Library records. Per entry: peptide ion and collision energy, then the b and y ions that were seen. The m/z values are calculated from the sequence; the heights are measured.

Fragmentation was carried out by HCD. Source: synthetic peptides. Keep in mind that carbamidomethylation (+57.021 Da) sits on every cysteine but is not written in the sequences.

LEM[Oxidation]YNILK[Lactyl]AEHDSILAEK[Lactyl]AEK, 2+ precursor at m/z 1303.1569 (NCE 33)
147.113 223 y1; 243.134 271 b2; 276.155 113 y2; 347.193 261 y3; 390.169 360 b3; 547.309 455 y4
667.276 364 b5; 676.351 363 y5; 747.388 999 y6; 780.360 300 b6; 856.939 161 y14 2+; 860.472 450 y7
893.444 118 b7; 1027.044 128 y17 2+; 1060.589 278 y9; 1175.615 428 y10; 1312.674 443 y11; 1441.717 329 y12
1512.754 544 y13; 1712.870 327 y14; 1825.954 333 y15

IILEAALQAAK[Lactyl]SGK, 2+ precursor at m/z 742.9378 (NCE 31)
147.113 291 y1; 204.134 555 y2; 227.175 999 b2; 291.166 279 y3; 340.259 183 b3; 381.211 10 y7 2+
469.302 124 b4; 491.282 202 y4; 508.790 36 y10 2+; 562.320 159 y5; 611.376 273 b6; 629.854 54 y12 2+
633.357 296 y6; 686.396 43 y13 2+; 761.415 286 y7; 852.519 19 b8; 874.499 371 y8; 945.536 237 y9
1016.573 292 y10; 1145.616 315 y11; 1258.700 198 y12; 1371.784 52 y13

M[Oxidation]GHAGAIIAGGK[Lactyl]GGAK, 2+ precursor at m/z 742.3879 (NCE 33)
147.113 94 y1; 205.064 21 b2; 218.150 49 y2; 275.171 90 y3; 332.193 284 y4; 342.123 581 b3
413.160 255 b4; 470.182 103 b5; 532.309 78 y5; 541.219 257 b6; 589.330 116 y6; 633.817 18 b14 2+
640.359 497 y14 2+; 646.352 395 y7; 654.303 237 b7; 668.870 61 y15 2+; 717.389 554 y8; 767.387 133 b8
830.473 599 y9; 838.424 57 b9; 895.445 25 b10; 943.557 387 y10; 952.467 36 b11; 1014.594 200 y11
1071.616 999 y12; 1142.653 719 y13; 1152.583 27 b12; 1209.604 18 b13; 1266.626 14 b14; 1279.712 40 y14
1336.733 21 y15

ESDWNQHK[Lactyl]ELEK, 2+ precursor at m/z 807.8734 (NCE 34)
147.113 792 y1; 276.155 314 y2; 332.109 160 b3; 389.239 182 y3; 492.261 73 y7 2+; 518.282 105 y4
642.323 242 y9 2+; 699.836 112 y10 2+; 718.398 355 y5; 743.352 999 y11 2+; 855.457 350 y6; 897.349 101 b7
1097.559 228 y8; 1226.507 197 b9

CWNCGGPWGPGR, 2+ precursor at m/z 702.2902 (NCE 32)
175.119 999 y1; 232.140 290 y2; 347.117 349 b2; 386.215 742 y4; 461.160 241 b3; 529.235 21 y10 2+
572.294 218 y5; 622.275 34 y11 2+; 669.347 188 y6; 726.368 240 y7; 783.390 438 y8; 943.420 432 y9
1018.366 22 b8; 1057.463 724 y10